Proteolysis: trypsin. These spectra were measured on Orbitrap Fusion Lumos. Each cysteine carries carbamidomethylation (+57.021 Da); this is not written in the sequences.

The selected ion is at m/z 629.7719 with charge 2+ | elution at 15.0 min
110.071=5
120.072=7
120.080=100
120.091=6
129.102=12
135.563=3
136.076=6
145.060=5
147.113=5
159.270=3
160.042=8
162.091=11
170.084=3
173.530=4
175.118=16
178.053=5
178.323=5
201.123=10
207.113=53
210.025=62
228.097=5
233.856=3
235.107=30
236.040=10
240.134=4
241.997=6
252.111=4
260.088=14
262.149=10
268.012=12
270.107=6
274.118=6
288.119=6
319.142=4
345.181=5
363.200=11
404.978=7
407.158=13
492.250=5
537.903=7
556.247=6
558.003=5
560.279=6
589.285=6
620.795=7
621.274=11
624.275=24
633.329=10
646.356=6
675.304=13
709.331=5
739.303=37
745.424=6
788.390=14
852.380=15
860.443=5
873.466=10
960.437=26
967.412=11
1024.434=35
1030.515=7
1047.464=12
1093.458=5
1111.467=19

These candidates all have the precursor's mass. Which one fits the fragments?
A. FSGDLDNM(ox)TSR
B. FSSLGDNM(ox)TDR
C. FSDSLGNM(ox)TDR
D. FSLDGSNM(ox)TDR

Answer: A
Tally of matched b and y ions: 11 for A, 6 for B, 5 for C and 6 for D.

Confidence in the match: 99%
What each peak is: 120.080 is imm(F), 145.060 is internal-SG, 175.118 is y1, 207.113 is a2, 235.107 is b2, 260.088 is internal-SGD, 262.149 is y2, 274.118 is b3-H2O, 363.200 is y3, 407.158 is b4, 560.279 is y5-CH4SO, 624.275 is y5, 675.304 is y6-CH4SO, 739.303 is y6, 788.390 is y7-CH4SO, 852.380 is y7, 960.437 is y9-CH4SO, 967.412 is y8, 1024.434 is y9, 1047.464 is y10-CH4SO, 1093.458 is y10-H2O, 1111.467 is y10